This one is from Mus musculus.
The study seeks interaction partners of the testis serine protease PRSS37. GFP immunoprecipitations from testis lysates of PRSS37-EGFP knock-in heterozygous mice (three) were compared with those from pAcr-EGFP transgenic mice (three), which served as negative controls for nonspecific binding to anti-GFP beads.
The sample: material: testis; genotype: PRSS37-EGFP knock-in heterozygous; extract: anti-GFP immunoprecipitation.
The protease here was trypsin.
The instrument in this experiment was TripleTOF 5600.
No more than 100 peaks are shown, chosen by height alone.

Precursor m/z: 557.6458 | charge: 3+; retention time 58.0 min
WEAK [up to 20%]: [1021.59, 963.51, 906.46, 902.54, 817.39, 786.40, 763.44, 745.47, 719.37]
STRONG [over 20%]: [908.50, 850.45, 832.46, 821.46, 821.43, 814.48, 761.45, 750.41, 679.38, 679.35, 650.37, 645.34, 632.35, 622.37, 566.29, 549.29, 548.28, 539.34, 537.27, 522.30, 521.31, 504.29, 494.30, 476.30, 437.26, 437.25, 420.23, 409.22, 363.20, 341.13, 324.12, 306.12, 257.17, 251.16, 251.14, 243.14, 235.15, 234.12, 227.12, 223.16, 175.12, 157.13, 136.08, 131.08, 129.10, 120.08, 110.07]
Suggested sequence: IHTGLQLSAALEYVR
P(correct): 99%
Close rivals: none
Modified residues: none
Calculated monoisotopic mass: 1669.9152 Da
Precursor mass error: +0.2 ppm
Protein match: Glutamine--tRNA ligase (Qars1, Q8BML9)
Protein's organism: Mus musculus
Observed mass: 1669.916 Da
Marked peaks: 650.37 is b(6), 566.29 is y(4), 110.07 is immonium H, 750.41 is y(6), 821.46 is y(7), 437.25 is y(3), 908.50 is y(8), 679.38 is y(5), 420.23 is y(3)-NH3, 409.22 is b(4), 504.29 is b(5)-H2O, 522.30 is b(5), 632.35 is b(6)-H2O, 832.46 is b(8)-H2O, 223.16 is a(2), 548.28 is y(4)-H2O, 763.44 is b(7)